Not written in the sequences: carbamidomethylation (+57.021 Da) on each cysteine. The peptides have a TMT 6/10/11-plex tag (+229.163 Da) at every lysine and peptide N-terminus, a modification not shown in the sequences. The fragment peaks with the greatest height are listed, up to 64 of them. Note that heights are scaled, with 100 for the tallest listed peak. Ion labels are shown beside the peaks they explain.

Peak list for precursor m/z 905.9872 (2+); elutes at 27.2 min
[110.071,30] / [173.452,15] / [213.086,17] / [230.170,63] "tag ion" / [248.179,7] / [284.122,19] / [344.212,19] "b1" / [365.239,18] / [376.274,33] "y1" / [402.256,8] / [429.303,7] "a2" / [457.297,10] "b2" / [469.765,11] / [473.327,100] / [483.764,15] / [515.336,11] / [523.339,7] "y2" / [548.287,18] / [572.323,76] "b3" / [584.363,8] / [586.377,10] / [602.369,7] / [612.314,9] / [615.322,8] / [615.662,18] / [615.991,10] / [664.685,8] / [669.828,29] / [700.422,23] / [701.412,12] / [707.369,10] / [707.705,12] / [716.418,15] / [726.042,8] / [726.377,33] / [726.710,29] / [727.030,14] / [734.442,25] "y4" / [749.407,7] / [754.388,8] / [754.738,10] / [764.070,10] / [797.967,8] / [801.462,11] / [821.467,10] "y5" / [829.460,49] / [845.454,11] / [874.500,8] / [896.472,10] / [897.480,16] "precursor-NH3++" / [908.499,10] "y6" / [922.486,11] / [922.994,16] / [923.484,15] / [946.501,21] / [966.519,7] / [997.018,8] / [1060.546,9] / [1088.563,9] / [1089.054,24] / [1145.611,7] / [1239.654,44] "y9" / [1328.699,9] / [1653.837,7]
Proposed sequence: NLDPSFSSPNFK
ID confidence: firm, 99%
Alternatives: n/a
PTMs: only the fixed ones
Mass error: -3.8 ppm
Matched intensity: 29%
Backbone bonds with an ion: 8 of 11
Neutral mass: 1809.960 Da

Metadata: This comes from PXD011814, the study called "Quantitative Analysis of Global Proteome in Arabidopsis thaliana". In terms of species, the sample is from Arabidopsis thaliana. Experimental condition: material: seedling. The digestion used trypsin. Instrument: Q Exactive, HCD.